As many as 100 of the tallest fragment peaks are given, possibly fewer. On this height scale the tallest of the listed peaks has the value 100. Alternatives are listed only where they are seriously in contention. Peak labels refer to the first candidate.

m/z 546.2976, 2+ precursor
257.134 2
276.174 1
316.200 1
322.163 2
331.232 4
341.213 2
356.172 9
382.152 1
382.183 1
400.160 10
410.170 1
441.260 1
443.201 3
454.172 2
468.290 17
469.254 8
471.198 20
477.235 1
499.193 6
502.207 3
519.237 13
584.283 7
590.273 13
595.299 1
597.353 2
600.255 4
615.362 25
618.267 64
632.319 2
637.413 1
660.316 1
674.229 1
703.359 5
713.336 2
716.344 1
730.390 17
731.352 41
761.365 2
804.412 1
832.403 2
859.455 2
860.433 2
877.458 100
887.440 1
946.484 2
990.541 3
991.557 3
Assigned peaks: 331.23 y3; 468.29 y4; 615.36 y5; 730.39 y6; 877.46 y7; 990.54 y8; 477.24 b4; 761.37 b6; 832.40 b7; 859.46 y7-H2O; 860.43 y7-NH3; 356.17 internal FHA; 400.16 internal DFH; 410.17 internal FDF; 469.25 internal FHAI; 471.20 internal DFHA
Candidate peptides:
* TIFDFHAIK (99%)
Molecular formula: C53H78N12O13
Precursor error: -0.4 ppm
Cleavages seen: 7 of 8
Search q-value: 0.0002
Taxon: Homo sapiens

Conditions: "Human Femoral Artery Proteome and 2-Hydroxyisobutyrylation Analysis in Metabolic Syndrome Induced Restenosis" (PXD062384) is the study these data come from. The sample is from Homo sapiens. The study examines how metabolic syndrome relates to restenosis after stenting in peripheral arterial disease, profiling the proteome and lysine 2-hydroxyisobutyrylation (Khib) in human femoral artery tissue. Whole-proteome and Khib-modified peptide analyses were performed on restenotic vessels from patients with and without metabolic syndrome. Proteins were digested with trypsin. Spectra from timsTOF Pro. Multiply charged fragments may be listed at their singly charged m/z, since the data were charge-deconvoluted.